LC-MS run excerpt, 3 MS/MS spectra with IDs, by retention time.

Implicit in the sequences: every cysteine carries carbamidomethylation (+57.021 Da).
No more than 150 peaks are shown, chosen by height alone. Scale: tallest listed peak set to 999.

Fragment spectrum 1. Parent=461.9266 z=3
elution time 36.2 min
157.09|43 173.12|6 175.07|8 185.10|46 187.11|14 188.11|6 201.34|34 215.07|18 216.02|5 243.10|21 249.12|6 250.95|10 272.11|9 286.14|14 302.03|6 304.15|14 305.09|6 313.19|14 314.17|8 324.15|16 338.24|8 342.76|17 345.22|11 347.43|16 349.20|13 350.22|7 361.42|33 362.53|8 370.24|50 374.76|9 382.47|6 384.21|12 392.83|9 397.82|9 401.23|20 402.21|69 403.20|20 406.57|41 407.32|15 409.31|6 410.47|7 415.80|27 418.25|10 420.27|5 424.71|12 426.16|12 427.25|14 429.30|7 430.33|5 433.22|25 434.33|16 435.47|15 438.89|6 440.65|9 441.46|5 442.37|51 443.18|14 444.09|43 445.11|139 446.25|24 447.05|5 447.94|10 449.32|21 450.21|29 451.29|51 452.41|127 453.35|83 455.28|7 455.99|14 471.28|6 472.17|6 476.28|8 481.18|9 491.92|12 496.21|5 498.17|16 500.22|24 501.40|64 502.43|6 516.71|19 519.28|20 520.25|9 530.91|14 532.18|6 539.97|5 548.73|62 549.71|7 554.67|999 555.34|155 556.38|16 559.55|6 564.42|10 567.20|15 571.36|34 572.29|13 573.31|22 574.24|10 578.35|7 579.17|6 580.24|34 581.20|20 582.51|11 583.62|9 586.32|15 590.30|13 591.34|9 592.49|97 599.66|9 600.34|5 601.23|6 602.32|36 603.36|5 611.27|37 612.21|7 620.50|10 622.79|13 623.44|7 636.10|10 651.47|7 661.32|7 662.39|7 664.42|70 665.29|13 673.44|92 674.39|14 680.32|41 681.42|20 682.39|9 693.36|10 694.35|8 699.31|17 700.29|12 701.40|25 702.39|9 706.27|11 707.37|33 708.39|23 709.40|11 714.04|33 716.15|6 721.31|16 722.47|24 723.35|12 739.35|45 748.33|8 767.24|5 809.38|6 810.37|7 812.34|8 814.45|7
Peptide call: KAEEQLLAVEPR picked at isotope +1
Assignment confidence: probable, 90%
Close rivals: none
Observed mass: 1382.758 Da (M+1 peak)
Annotation: 157.09 y1-H2O, 442.37 b8²⁺, 500.22 y4, 571.36 y5, 572.29 y5 iso1, 592.49 y10²⁺

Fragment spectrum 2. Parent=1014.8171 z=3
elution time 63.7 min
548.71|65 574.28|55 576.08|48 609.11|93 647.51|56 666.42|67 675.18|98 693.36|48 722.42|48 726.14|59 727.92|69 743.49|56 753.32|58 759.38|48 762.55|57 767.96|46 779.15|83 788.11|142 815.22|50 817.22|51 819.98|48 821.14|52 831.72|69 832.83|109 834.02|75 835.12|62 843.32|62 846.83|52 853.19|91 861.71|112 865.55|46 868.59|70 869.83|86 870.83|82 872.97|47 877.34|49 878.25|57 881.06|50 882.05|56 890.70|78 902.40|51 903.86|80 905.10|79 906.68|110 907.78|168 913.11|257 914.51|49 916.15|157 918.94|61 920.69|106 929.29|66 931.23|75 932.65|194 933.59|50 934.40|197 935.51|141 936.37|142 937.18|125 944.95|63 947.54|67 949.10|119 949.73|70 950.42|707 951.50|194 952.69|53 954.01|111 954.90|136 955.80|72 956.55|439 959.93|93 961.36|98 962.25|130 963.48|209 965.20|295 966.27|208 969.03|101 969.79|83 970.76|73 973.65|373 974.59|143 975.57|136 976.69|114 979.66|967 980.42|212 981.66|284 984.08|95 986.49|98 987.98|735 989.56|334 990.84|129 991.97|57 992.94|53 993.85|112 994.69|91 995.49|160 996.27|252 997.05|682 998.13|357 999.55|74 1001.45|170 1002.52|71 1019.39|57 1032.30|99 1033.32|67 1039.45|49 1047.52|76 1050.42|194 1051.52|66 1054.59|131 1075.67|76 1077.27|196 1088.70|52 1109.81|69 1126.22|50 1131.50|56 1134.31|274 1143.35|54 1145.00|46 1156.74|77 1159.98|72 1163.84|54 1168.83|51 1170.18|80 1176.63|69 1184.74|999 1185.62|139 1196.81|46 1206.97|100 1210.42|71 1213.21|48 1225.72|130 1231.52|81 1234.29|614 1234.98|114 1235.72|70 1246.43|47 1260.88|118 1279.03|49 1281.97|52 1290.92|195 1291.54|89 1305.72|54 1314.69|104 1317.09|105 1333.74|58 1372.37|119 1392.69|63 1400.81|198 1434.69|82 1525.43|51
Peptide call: LEGYLVTNQISSYCNHIN(deam)GVAGQSFNR
Assignment confidence: probable, 95%
Close rivals: none
Observed mass: 3041.429 Da
Annotation: 675.18 b6, 788.11 y14²⁺, 913.11 y16²⁺, 934.40 y25³⁺, 956.55 y17²⁺, 987.98 b17-H2O²⁺, 997.05 b17²⁺, 1001.45 b9-NH3, 1002.52 b9-NH3 iso1, 1050.42 y10, 1051.52 y10 iso1, 1054.59 b18²⁺, 1077.27 y19²⁺, 1131.50 b10, 1134.31 y20²⁺, 1184.74 y21²⁺, 1234.29 y22²⁺, 1260.88 b23²⁺, 1290.92 y23²⁺, 1305.72 b12, 1372.37 y24²⁺, 1400.81 y25²⁺, 1434.69 b26²⁺

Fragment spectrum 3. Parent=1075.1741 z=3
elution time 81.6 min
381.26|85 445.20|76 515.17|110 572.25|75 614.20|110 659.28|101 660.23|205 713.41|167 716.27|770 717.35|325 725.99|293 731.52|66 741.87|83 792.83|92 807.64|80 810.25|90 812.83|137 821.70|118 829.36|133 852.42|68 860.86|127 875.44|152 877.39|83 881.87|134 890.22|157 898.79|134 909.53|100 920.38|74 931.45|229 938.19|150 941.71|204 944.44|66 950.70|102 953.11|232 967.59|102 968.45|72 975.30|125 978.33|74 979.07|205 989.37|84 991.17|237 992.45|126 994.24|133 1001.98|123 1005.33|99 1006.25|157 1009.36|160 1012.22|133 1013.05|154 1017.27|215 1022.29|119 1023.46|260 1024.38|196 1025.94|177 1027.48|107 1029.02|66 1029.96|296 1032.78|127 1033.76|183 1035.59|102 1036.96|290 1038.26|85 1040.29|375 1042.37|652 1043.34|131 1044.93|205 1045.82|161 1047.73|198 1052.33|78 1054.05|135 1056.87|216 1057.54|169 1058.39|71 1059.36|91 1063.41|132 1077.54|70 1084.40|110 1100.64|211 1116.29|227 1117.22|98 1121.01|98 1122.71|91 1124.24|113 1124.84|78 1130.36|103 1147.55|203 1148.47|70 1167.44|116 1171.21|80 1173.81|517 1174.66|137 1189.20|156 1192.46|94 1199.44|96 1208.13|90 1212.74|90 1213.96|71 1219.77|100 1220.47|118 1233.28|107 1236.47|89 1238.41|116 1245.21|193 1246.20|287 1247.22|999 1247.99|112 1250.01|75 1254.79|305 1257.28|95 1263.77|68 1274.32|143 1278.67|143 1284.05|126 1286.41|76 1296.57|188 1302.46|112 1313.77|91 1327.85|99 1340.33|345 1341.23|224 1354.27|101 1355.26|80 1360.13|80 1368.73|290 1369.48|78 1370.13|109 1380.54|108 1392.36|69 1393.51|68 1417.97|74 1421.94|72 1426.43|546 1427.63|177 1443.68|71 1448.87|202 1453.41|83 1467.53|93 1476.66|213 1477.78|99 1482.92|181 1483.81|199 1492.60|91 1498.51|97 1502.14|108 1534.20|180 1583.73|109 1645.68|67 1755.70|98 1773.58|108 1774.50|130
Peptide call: GTLTDGSVFDSSYDRGDPFEFTLGN(deam)GQVIK
Assignment confidence: probable, 90%
Close rivals: none
Observed mass: 3222.500 Da
Annotation: 659.28 y6, 716.27 y7, 717.35 y7 iso1, 731.52 b8, 829.36 y8, 890.22 y16²⁺, 1009.36 b19²⁺, 1029.02 y18²⁺, 1077.54 y10, 1116.29 y20²⁺, 1147.55 b21²⁺, 1167.44 b12, 1173.81 y21²⁺, 1247.22 y22²⁺, 1254.79 b23²⁺, 1296.57 y23²⁺, 1340.33 y24²⁺, 1368.73 y25²⁺, 1426.43 y26²⁺, 1476.66 y27²⁺, 1482.92 b28²⁺, 1583.73 y29²⁺ or b15-H2O

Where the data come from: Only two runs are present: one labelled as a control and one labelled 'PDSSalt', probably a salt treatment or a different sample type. Proteins were proteolysed with trypsin. The data were collected using CID fragmentation. Fragment m/z values are accurate only to about 0.5.